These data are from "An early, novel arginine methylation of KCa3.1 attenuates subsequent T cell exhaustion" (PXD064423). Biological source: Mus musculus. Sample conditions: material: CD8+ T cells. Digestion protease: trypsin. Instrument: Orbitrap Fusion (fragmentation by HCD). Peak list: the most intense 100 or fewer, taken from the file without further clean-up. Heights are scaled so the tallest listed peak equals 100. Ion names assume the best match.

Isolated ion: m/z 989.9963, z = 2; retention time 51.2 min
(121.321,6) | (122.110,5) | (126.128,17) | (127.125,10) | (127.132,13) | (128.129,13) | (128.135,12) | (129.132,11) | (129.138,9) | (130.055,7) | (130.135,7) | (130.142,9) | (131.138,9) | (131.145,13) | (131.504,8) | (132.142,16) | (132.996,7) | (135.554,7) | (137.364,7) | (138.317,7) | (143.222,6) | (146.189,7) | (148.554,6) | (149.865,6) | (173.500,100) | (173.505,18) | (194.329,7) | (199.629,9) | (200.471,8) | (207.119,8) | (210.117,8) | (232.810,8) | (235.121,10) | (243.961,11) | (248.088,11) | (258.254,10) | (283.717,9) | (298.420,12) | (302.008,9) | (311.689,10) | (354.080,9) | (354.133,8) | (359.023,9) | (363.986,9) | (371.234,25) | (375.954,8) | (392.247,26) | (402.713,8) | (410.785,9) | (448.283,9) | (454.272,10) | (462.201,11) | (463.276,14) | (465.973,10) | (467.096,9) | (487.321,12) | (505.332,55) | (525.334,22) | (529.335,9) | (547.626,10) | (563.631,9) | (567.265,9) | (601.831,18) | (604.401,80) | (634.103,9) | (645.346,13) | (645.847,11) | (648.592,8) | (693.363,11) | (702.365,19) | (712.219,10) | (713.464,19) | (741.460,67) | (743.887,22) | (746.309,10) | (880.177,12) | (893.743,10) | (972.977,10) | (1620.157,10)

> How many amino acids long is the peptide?
It has 15 residues.

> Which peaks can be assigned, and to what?
126.128 reporter ion, 127.125 reporter ion, 127.132 reporter ion, 128.129 reporter ion, 128.135 reporter ion, 129.132 reporter ion, 129.138 reporter ion, 130.135 reporter ion, 130.142 reporter ion, 131.138 reporter ion, 131.145 reporter ion, 132.142 reporter ion, 248.088 y2, 392.247 b1, 462.201 int. PSYN, 487.321 b2-H2O, 505.332 b2, 601.831 b8^2+, 604.401 b3, 645.346 b9^2+, 645.847 b9^2+ M+1, 693.363 b10-H2O^2+, 702.365 b10^2+, 713.464 a4, 741.460 b4, 743.887 b11-H2O^2+

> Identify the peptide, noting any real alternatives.
1) (tmtpro)-SIVHPSYNSNTLNND - 99%

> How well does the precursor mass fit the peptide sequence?
Taking 989.9931 as the calculated m/z, the error equals +3.2 ppm.